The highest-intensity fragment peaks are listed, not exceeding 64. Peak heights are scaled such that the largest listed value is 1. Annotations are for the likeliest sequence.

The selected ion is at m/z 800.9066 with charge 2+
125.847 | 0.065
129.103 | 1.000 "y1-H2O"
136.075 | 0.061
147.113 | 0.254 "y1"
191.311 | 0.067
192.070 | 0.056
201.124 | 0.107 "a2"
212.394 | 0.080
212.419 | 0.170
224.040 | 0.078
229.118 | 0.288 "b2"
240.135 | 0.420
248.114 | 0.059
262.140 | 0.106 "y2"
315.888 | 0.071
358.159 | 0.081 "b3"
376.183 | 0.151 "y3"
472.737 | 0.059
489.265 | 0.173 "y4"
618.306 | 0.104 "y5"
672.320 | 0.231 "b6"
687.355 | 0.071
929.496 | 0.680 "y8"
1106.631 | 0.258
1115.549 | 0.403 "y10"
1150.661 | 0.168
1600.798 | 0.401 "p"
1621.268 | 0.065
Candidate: LDEKGEPTLELNDK (secure)
PTMs: none; Chemical formula: C68H113N17O27; Calculated mass: 1599.7992 Da; Precursor mass error: -0.3 ppm; Explained intensity: 69%; Bond coverage: 9 of 13; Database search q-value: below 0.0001; Protein match: Glutamine synthetase (glnA, P12425); Order not shown by the fragments: L1-D2, G5-E6, P7-L9

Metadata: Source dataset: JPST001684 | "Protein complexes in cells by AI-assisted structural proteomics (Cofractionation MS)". The sample analysed here came from Bacillus subtilis subsp. subtilis str. 168. Experimental condition: strain: 168. The digestion used trypsin. Instrument for these spectra: Q Exactive.